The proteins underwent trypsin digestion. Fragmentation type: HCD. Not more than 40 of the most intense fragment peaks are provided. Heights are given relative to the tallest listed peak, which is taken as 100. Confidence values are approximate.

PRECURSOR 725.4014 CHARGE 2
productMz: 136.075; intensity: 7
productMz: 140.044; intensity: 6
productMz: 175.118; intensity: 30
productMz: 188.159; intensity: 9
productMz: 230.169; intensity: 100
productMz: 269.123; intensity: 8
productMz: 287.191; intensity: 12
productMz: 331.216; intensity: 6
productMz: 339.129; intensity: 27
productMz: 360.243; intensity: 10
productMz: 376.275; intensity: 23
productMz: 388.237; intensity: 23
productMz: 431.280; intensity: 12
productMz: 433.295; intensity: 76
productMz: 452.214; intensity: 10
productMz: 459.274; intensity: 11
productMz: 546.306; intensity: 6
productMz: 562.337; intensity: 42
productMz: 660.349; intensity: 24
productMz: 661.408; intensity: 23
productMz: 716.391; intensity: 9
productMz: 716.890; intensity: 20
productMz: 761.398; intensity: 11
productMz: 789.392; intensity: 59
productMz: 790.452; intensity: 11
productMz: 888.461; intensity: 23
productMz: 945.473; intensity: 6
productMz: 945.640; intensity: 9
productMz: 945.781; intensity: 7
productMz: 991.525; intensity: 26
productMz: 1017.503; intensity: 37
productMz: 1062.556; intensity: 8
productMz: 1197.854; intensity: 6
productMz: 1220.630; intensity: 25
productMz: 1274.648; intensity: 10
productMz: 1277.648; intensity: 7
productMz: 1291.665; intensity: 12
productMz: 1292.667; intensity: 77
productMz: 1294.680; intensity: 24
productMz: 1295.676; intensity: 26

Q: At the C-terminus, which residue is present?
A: The residue is lysine (K).

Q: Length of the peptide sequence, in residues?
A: It has 10 residues.

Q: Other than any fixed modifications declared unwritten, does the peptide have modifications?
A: Yes, record a TMT 6/10/11-plex tag on the N-terminus and a TMT 6/10/11-plex tag on K10.

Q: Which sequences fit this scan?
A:
- (tmt)-GTASNEVEGK(tmt)	99%

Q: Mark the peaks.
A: {"intact tag": 230.169, "y2": 433.295, "b6": 789.392, "y3": 562.337, "b8": 1017.503, "y7": 991.525, "b5": 660.349, "y1": 376.275, "b7": 888.461, "b2": 388.237, "y4": 661.408, "p-NH3²⁺": 716.890, "a3": 431.280, "b1": 287.191, "b3": 459.274, "a6": 761.398, "y5": 790.452, "a2": 360.243, "p-H2O²⁺": 716.391, "y8": 1062.556, "b4": 546.306}

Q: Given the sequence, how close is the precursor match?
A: We calculate m/z 725.4011, so the error is +0.4 ppm.

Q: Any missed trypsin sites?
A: It has none.